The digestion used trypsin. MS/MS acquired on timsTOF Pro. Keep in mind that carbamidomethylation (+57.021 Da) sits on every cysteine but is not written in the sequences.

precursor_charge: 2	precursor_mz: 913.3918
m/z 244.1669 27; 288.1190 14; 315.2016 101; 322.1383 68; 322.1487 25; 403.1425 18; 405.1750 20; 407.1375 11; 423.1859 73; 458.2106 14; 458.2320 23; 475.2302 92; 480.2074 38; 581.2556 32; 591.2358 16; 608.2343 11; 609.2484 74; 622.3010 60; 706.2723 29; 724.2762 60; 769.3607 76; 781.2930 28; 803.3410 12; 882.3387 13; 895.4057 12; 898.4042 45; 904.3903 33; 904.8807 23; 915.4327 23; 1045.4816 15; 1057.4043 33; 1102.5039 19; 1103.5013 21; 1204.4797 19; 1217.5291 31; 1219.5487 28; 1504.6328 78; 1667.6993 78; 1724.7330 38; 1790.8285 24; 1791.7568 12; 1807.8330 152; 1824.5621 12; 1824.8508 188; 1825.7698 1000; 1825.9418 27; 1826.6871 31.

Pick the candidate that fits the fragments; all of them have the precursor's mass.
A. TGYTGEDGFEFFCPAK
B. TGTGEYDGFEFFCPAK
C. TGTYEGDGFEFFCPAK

Pick A, TGYTGEDGFEFFCPAK.

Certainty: almost certain
What each peak is:
internal-TGE: 288.1190
y3: 315.2016
b3: 322.1383
internal-TGED: 403.1425
b4-H2O: 405.1750
b4: 423.1859
y4-NH3: 458.2106
y4: 475.2302
b5: 480.2074
a6: 581.2556
b6-H2O: 591.2358
b6: 609.2484
y5: 622.3010
b7-H2O: 706.2723
b7: 724.2762
y6: 769.3607
b8: 781.2930
y7: 898.4042
precursor-H2O^2: 904.3903
precursor-NH3^2: 904.8807
y8: 1045.4816
b10: 1057.4043
y9: 1102.5039
y9 M+1: 1103.5013
b11: 1204.4797
y10: 1217.5291
y13: 1504.6328
y14: 1667.6993
y15: 1724.7330
precursor: 1825.7698